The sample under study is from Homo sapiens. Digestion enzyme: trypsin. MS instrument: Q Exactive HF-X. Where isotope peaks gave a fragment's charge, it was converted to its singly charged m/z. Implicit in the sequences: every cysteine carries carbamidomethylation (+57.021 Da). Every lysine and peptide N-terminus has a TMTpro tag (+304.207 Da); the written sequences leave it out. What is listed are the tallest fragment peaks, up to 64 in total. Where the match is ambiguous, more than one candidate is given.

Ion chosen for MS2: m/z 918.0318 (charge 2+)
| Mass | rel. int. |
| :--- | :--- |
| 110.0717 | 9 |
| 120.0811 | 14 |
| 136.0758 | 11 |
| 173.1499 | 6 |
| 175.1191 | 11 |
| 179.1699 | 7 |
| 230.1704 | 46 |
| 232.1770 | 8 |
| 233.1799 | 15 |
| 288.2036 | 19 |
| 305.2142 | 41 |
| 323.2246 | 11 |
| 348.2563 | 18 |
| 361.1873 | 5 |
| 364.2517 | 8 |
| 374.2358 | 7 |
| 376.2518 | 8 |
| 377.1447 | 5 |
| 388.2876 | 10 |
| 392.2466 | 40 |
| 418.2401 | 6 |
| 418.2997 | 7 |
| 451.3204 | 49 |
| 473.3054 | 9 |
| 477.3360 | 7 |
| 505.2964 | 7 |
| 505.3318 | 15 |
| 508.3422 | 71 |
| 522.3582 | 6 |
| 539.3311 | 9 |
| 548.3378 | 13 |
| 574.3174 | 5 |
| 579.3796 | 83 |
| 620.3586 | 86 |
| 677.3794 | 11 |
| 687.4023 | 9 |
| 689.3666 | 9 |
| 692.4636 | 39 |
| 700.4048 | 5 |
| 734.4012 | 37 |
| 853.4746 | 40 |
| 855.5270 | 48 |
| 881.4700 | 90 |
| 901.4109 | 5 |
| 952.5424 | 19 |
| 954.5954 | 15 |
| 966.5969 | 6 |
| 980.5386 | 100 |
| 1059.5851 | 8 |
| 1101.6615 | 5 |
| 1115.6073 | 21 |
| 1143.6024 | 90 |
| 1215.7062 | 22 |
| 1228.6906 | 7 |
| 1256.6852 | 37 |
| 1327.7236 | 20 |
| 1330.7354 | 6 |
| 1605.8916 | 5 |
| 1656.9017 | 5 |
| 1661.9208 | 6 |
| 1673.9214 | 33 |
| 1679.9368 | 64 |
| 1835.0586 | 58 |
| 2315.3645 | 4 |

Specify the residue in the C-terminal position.
K = lysine.

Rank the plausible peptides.
SLDGGFVYIAGK 0.99

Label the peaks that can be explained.
y1 +K 451.3204; y2 +G 508.3422; y3 +A 579.3796; y4 +I 692.4636; y5 +Y 855.5270; y6 +V 954.5954; y7 +F 1101.6615; y9 +GG 1215.7062; y10 +D 1330.7354; b1 +S 392.2466; b2 +L 505.3318; b3 +D 620.3586; b4 +G 677.3794; b5 +G 734.4012; b6 +F 881.4700; b7 +V 980.5386; b8 +Y 1143.6024; b9 +I 1256.6852; b10 +A 1327.7236; a1 364.2517; a2 477.3360; a6 853.4746; a7 952.5424; a8 1115.6073; a9 1228.6906; prec 1835.0586; int. GGFV 361.1873; int. DGGF 377.1447; imm F 120.0811; imm Y 136.0758; cleaved tag 305.2142

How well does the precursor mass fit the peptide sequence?
Calculation gives m/z 918.0316, hence an error of +0.3 ppm.

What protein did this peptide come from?
Serotransferrin (TF, P02787), residues 409 to 420.

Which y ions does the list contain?
y1, y2, y3, y4, y5, y6, y7, y9 and y10.